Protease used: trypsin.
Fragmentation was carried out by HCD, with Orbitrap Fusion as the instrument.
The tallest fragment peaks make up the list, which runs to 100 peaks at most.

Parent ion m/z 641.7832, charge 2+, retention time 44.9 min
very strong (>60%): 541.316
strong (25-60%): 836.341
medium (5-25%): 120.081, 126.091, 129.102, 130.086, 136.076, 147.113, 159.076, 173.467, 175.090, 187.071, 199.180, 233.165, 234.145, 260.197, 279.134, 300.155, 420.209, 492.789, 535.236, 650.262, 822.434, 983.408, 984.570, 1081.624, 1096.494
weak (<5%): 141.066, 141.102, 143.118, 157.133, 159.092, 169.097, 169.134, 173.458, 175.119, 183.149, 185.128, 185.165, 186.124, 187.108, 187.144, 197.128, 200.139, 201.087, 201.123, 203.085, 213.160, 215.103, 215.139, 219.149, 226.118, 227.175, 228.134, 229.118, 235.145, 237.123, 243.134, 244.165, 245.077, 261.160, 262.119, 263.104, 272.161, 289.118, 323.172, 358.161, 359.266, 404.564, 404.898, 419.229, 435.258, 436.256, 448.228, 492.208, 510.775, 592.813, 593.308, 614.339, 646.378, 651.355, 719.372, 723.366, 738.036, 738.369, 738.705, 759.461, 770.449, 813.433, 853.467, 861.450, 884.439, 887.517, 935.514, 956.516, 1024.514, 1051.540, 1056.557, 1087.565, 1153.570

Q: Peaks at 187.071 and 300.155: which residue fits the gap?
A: The interval measures 113.084 and matches leucine or isoleucine (L/I), residue mass 113.084.

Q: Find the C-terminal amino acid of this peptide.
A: Lysine, K.

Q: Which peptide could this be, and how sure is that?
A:
- GELFWDDGESK (0.99)

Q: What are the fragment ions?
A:
120.081	F immonium
129.102	y1-H2O
130.086	y1-NH3
147.113	y1
159.076	a2
159.092	W immonium
187.071	b2
234.145	y2
272.161	a3
300.155	b3
420.209	y4
492.208	y8++
535.236	y5
650.262	y6
836.341	y7
983.408	y8
1096.494	y9
Probable co-eluting peptide: MAPPQISAEVLK, 2+, precursor 642.36. Ions: b2 203.085, y2 260.197, y3 359.266, y6 646.378, y7 759.461, y8 887.517, y9 984.570, b10 1024.514, y10 1081.624